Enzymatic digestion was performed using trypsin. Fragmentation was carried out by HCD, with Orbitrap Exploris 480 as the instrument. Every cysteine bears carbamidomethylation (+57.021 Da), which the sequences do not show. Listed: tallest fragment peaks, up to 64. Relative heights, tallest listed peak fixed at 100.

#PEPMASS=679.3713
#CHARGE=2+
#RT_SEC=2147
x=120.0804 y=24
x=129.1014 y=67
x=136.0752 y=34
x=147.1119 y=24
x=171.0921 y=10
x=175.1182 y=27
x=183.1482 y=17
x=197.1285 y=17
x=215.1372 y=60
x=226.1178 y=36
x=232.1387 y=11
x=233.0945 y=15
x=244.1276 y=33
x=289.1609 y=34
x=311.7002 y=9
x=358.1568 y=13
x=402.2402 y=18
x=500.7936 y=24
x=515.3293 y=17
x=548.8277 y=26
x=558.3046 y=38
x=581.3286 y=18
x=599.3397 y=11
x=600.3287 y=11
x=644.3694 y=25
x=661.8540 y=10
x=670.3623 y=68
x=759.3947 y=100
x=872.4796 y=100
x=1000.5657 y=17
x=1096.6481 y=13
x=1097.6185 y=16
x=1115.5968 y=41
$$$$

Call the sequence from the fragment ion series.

The precursor m/z of 679.3713 at charge 2+ translates to a neutral mass of 1356.728 Da.

Reading the y ions from the C-terminus, with water plus a proton (19.018) as the start:
y1 175.1182: +156.1004 = R
y2 232.1387: +57.0205 = G
y3 289.1609: +57.0222 = G
y4 402.2402: +113.0793 = L/I
y5 515.3293: +113.0891 = L/I
y6 644.3694: +129.0401 = E
y7 759.3947: +115.0253 = D
y8 872.4796: +113.0849 = L/I
y9 1000.5657: +128.0861 = K
y10 1115.5968: +115.0311 = D
From the final y ion to the whole peptide (MH+): 242.14 = a gap that could be E + L/I, or K + N

From a start of one proton (1.007), the b ions read from the N-terminal end:
b(n) 358.1568: +357.1495 = a gap that this step does not resolve
b(n) 599.3397: +241.1829 = a gap that could be K + L/I

What the steps support is [gap 242.14]DKLDELLGGR; they leave the rest open. Leu and Ile weigh the same, so both are written L.

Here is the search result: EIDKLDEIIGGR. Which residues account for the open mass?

242.14 Da is EI, whose residues add up to 242.127.
Total: 1356.725 Da calculated, 1356.728 Da from the precursor.

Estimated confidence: confident, 99%
Labelled peaks: y7 = 759.3947 | y8 = 872.4796 | parent-18^2 = 670.3623 | a2 = 215.1372 | y10 = 1115.5968 | y10^2 = 558.3046 | y3 = 289.1609 | DK internal = 244.1276 | y1 = 175.1182 | y6 = 644.3694 | y9^2 = 500.7936 | y4 = 402.2402 | b5-18 = 581.3286 | y9 = 1000.5657 | y5 = 515.3293 | b3 = 358.1568 | y2 = 232.1387 | b5 = 599.3397